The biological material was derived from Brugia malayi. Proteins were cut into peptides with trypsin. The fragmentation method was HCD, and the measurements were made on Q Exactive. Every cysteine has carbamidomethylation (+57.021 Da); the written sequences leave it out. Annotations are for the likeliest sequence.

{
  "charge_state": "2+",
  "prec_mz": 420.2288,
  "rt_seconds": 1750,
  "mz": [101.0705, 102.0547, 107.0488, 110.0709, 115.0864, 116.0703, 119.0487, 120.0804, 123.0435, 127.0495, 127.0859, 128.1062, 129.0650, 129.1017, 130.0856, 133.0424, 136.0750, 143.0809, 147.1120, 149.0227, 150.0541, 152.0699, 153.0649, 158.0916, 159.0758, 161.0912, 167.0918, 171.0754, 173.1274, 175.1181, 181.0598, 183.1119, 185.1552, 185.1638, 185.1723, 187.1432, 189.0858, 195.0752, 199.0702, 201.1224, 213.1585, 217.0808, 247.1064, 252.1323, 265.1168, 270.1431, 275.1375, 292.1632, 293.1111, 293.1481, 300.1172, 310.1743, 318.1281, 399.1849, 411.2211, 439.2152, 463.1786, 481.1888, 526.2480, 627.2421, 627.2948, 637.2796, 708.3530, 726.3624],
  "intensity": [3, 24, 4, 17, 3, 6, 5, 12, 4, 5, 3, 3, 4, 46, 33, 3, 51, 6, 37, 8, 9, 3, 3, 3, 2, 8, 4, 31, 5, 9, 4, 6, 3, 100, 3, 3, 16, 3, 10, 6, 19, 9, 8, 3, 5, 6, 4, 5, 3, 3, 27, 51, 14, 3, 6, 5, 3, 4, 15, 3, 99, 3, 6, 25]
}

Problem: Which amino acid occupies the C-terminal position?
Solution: Lysine, K.

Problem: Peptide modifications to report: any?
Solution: No, none.

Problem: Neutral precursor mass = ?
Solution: Neutral mass: 838.443 Da; formula: (m/z − 1.00728) × 2.

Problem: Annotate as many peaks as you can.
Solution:
| m/z | ion |
|---|---|
| 147.1120 | y1 +K |
| 310.1743 | y2 +Y |
| 439.2152 | y3 +E |
| 526.2480 | y4 +S |
| 627.2948 | y5 +T |
| 726.3624 | y6 +V |
| 213.1585 | b2 +IV |
| 129.1017 | y1-H2O |
| 130.0856 | y1-NH3 |
| 292.1632 | y2-H2O |
| 293.1481 | y2-NH3 |
| 708.3530 | y6-H2O |
| 185.1638 | a2 |
| 411.2211 | p-H2O^2 |
| 161.0912 | internal TS-CO |
| 171.0754 | internal TS-H2O |
| 173.1274 | internal VT-CO |
| 183.1119 | internal VT-H2O |
| 189.0858 | internal TS |
| 199.0702 | internal SE-H2O |
| 201.1224 | internal VT |
| 217.0808 | internal SE |
| 265.1168 | internal EY-CO |
| 293.1111 | internal EY |
| 300.1172 | internal TSE-H2O |
| 318.1281 | internal TSE |
| 481.1888 | internal TSEY |
| 102.0547 | immonium E |
| 136.0750 | immonium Y |

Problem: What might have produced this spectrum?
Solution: IVTSEYK
Assignment confidence: 99%
Other candidates: -

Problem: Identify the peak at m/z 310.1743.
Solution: That peak, m/z 310.1743, is y2: the last 2 residues (YK), charge 1+.